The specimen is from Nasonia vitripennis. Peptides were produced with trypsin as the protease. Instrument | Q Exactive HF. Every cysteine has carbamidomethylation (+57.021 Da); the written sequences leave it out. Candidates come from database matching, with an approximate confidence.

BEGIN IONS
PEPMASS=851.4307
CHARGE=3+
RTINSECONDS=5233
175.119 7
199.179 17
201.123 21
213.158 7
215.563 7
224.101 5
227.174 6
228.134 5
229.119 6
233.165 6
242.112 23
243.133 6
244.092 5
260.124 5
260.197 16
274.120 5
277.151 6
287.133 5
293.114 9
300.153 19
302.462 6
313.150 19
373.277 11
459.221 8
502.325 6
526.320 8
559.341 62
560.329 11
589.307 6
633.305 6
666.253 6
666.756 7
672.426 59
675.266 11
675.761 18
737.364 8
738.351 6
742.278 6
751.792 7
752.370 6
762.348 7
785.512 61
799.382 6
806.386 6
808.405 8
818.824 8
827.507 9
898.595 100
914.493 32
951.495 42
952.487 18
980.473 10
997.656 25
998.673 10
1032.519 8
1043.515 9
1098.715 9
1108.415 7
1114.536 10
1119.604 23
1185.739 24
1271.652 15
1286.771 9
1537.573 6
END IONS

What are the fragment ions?
260.20 y(2); 373.28 y(3); 502.33 y(4); 559.34 y(5); 672.43 y(6); 785.51 y(7); 898.60 y(8); 997.66 y(9); 1098.72 y(10); 1185.74 y(11); 1286.77 y(12); 260.12 b(3); 459.22 b(5); 1108.42 b(11); 242.11 b(3)-H2O; 313.15 b(4)-H2O; 199.18 int. LL-CO; 201.12 int. TV; 213.16 int. VL; 227.17 int. LL; 243.13 int. EL; 300.15 int. IGE

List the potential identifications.
ASTAQNDM(ox)TGDGTTSTVLLIGELLK, 99%

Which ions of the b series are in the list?
b3, b5 and b11.

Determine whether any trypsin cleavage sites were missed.
None.

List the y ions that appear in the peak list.
y2, y3, y4, y5, y6, y7, y8, y9, y10, y11 and y12.

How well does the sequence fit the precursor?
The error is +0.6 ppm relative to the theoretical m/z of 851.4302.